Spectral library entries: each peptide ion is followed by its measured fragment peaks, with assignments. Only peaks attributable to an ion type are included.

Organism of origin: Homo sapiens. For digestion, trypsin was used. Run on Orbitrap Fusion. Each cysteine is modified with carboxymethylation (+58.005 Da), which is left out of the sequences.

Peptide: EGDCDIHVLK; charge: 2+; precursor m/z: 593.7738
584.7671: 100.0 "p-H2O^2"
147.1124: 37.8 "y1"
810.2689: 37.3 "b7-H2O"
496.3236: 36.4 "y4"
260.1964: 31.9 "y2"
909.3339: 27.3 "b8-H2O"
359.2651: 26.4 "y3"
560.1275: 21.1 "b5-H2O"
129.1019: 20.3 "y1-H2O"
724.4324: 19.6 "y6"
1022.4167: 19.1 "b9-H2O"
284.0869: 17.3 "b3-H2O"
885.4451: 17.1 "y7"
609.4067: 16.9 "y5"
130.0857: 16.6 "y1-NH3"
443.2274: 13.1 "y7^2"
529.2515: 12.1 "y9^2"
1000.4707: 11.6 "y8"
237.1343: 10.0 "HV internal"
169.0604: 9.8 "b2-H2O"
350.2185: 8.6 "IHV internal"
927.3454: 8.6 "b8"
1057.4872: 8.2 "y9"
828.2784: 8.2 "b7"
500.7408: 7.0 "y8^2"
1040.4235: 6.5 "b9"
110.0710: 6.5 "imm(H)"
465.2464: 5.1 "DIHV internal"
242.1866: 4.2 "y2-H2O"
209.1393: 3.8 "HV-CO internal"
159.0763: 3.6 "a2"
277.0480: 3.5 "DC internal"
527.1938: 3.5 "CDIH internal"
249.0525: 3.4 "DC-CO internal"
366.1754: 3.3 "DIH internal"
251.1501: 2.7 "IH internal"
673.2150: 2.5 "b6-H2O"
Chance of being right: 0.99

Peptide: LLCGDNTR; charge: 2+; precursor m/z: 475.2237
723.2703: 100.0 "y6"
199.1800: 53.2 "a2"
562.2569: 17.8 "y5"
227.1749: 14.1 "b2"
836.3533: 13.2 "y7"
390.2091: 12.2 "y3"
175.1182: 3.6 "y1"
706.2475: 2.5 "y6-NH3"
505.2364: 2.5 "y4"
705.2595: 2.3 "y6-H2O"
247.1108: 2.2 "LC-CO internal"
276.1663: 1.7 "y2"
362.1405: 1.6 "y6^2"
373.1814: 1.1 "y3-NH3"
275.1053: 1.1 "LC internal"
Chance of being right: 0.99

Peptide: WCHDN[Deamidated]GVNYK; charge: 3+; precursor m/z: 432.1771
580.3070: 100.0 "y5"
136.0754: 84.0 "imm(Y)"
159.0914: 67.0 "imm(W)"
299.0803: 62.3 "CH internal"
129.1019: 47.0 "y1-H2O"
310.1756: 45.6 "y2"
424.2185: 45.4 "y3"
349.5971: 37.5 "b5-NH3^2"
147.1125: 35.7 "y1"
810.3573: 34.0 "y7"
755.2042: 33.8 "b6-NH3"
554.7206: 30.3 "y9^2"
695.3325: 28.4 "y6"
130.0859: 25.3 "y1-NH3"
474.2136: 25.1 "y8^2"
250.1183: 22.2 "NY-CO internal"
529.1337: 20.3 "CHDN[Deamidated] internal"
407.1920: 20.1 "y3-NH3"
414.1065: 19.7 "CHD internal"
271.1398: 16.8 "GVN internal"
545.7144: 15.8 "y9-H2O^2"
523.2865: 13.7 "y4"
271.0858: 9.7 "CH-CO internal"
278.1133: 7.6 "NY internal"
698.1836: 7.6 "b5-NH3"
406.2084: 7.5 "y3-H2O"
854.2709: 7.5 "b7-NH3"
426.5012: 7.2 "p-NH3^3"
292.1647: 6.5 "y2-H2O"
378.1067: 6.5 "b6-NH3^2"
Chance of being right: 0.98

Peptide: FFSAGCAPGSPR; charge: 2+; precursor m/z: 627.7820
960.4178: 100.0 "y10"
120.0800: 98.1 "imm(F)"
802.3510: 66.0 "y8"
267.1483: 62.9 "a2"
513.2772: 50.0 "y5"
873.3888: 33.1 "y9"
745.3300: 29.8 "y7"
295.1424: 22.9 "b2"
584.3130: 18.0 "y6"
382.1761: 9.9 "b3"
364.1659: 7.7 "b3-H2O"
Chance of being right: 0.99

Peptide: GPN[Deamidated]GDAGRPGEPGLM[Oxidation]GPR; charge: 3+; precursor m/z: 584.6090
799.3713: 100.0 "y16^2"
741.8580: 66.0 "y15^2"
767.3724: 50.8 "y16-CH4SO^2"
655.8334: 50.3 "y13^2"
709.8589: 32.8 "y15-CH4SO^2"
623.8340: 27.0 "y13-CH4SO^2"
565.5994: 26.7 "y17^3"
270.1064: 23.1 "b3"
713.3455: 22.8 "y14^2"
620.3145: 20.9 "y12^2"
743.3842: 15.1 "y7"
155.0799: 14.4 "b2"
372.1951: 11.7 "y7^2"
679.3878: 9.5 "y7-CH4SO"
790.3708: 8.8 "y16-H2O^2"
588.3151: 8.0 "y12-CH4SO^2"
681.3453: 7.6 "y14-CH4SO^2"
1026.5018: 7.1 "y10"
578.6049: 6.5 "p-H2O^3"
213.0848: 6.2 "PN[Deamidated] internal"
1009.4351: 6.0 "b11"
442.1541: 6.0 "b5"
252.0958: 4.9 "b3-H2O"
513.7500: 4.6 "y10^2"
327.1269: 4.1 "b4"
505.2180: 4.0 "b11^2"
284.1216: 3.9 "PGE internal"
424.1440: 3.2 "b5-H2O"
385.1324: 3.2 "PN[Deamidated]GD internal"
476.2310: 2.7 "y4"
646.3270: 2.5 "y6"
340.1943: 2.5 "y7-CH4SO^2"
425.1316: 2.2 "b5-NH3"
185.0909: 1.9 "PN[Deamidated]-CO internal"
Chance of being right: 0.90
Also possible: GPN[Deamidated]GDAGRPGEPGLMGP[Oxidation]R - 0.10